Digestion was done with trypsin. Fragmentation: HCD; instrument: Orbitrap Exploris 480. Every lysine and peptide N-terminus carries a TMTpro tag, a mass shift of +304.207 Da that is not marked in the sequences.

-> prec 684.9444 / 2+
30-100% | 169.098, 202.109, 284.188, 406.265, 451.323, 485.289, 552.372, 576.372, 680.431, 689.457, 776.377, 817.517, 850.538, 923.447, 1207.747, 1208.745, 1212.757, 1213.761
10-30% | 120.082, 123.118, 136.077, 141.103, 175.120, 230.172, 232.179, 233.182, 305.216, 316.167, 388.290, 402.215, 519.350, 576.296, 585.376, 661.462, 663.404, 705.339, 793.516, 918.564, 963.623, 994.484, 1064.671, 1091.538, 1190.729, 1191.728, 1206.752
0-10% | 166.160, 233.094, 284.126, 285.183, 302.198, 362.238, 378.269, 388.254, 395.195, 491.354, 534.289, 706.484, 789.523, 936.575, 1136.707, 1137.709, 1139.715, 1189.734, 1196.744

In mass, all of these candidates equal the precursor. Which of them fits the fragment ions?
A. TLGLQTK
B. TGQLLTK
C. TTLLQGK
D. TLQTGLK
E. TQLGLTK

It's A: TLGLQTK.

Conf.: 0.99
Annotation:
305.216 → cleaved tag
378.269 → a1+
388.254 → y4-H2O++
406.265 → b1+
451.323 → y1+
491.354 → a2+
519.350 → b2+
552.372 → y2+
576.372 → b3+
661.462 → a4+
663.404 → y3-NH3+
680.431 → y3+
689.457 → b4+
789.523 → a5+
793.516 → y4+
817.517 → b5+
850.538 → y5+
918.564 → b6+
963.623 → y6+